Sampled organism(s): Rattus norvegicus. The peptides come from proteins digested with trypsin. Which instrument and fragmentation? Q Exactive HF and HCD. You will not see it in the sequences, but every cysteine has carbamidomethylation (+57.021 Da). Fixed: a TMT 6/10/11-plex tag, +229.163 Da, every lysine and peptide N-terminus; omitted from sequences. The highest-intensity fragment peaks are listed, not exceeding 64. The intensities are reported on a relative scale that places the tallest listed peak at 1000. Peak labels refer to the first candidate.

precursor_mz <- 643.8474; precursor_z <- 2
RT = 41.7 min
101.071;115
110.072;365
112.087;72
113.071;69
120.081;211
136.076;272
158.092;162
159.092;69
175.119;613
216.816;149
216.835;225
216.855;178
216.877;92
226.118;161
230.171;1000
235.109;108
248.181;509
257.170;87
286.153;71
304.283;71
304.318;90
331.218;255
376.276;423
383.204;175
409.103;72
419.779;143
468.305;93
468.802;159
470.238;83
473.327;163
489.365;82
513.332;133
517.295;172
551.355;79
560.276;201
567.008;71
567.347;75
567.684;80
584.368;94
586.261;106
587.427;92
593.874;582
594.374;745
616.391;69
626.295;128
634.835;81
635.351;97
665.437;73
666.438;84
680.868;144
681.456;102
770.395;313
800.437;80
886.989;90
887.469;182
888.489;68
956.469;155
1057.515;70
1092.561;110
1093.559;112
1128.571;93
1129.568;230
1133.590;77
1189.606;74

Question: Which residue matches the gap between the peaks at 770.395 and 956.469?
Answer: A residue mass of 186.079, that of tryptophan (W), matches the observed gap of 186.074.

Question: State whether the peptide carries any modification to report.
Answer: Nope.

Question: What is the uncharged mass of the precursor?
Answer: It is 1285.680 Da, since (m/z − 1.00728) × 2 gives that value.

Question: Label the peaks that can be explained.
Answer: {"175.119": "y(1) +R", "770.395": "y(6)", "956.469": "y(7) +W", "331.218": "b(1) +T", "517.295": "b(2) +W", "800.437": "b(4) +PW", "887.469": "b(5) +S", "158.092": "y(1)-17", "286.153": "y(2)-17", "383.204": "y(3)-17", "470.238": "y(4)-17", "634.835": "parent-18^2", "101.071": "imm. Q", "112.087": "imm. R-17", "159.092": "imm. W", "230.171": "cleaved tag"}

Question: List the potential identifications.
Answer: TWPWSPQR
Match probability: 0.99

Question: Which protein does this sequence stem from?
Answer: Cathepsin O (Ctso, A0A8I6APT4), residues 23 to 30 (not unique: other genes encoding it, 1).

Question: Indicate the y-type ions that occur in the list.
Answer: y1, y6 and y7.

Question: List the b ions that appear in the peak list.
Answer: b1, b2, b4 and b5.

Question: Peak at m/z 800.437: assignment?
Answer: Assignment for m/z 800.437: b(4), i.e. the first 4 residues (TWPW), charge 1+.